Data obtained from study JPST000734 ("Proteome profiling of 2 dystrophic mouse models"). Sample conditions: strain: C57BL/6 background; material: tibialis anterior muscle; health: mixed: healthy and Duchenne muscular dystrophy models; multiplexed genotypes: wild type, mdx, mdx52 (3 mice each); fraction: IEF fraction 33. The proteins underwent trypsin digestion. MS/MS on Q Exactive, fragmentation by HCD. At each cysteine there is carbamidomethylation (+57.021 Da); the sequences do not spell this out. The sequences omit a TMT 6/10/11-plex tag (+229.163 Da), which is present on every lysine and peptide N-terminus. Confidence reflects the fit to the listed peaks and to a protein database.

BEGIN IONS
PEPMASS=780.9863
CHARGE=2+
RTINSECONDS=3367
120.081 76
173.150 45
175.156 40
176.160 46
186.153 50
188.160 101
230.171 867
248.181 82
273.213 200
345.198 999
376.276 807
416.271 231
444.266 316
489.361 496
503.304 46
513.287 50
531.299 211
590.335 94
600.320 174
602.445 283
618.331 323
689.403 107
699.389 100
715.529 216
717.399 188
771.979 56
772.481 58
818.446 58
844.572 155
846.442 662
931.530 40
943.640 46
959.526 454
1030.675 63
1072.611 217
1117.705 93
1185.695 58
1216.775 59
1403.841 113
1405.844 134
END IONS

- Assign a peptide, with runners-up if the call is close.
  DVSSVELLLK, firm, 99%

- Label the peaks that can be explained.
  y(1) at 376.276 | y(2) at 489.361 | y(3) at 602.445 | y(4) at 715.529 | y(5) at 844.572 | y(6) at 943.640 | y(7) at 1030.675 | y(8) at 1117.705 | y(9) at 1216.775 | b(1) at 345.198 | b(2) at 444.266 | b(3) at 531.299 | b(4) at 618.331 | b(5) at 717.399 | b(6) at 846.442 | b(7) at 959.526 | b(8) at 1072.611 | b(9) at 1185.695 | b(3)-H2O at 513.287 | b(4)-H2O at 600.320 | b(5)-H2O at 699.389 | a(2) at 416.271 | a(3) at 503.304 | a(4) at 590.335 | a(5) at 689.403 | a(6) at 818.446 | a(7) at 931.530 | parent-H2O(2+) at 771.979 | whole tag at 230.171 | parent-H2O(2+) isotope at 772.481

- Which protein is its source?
  Spectrin beta chain, erythrocytic (Sptb, P15508), residues 1925 to 1934.

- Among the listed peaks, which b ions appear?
  b1, b2, b3, b4, b5, b6, b7, b8 and b9.

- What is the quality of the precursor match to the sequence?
  Error +2.6 ppm vs. calculated m/z 780.9843.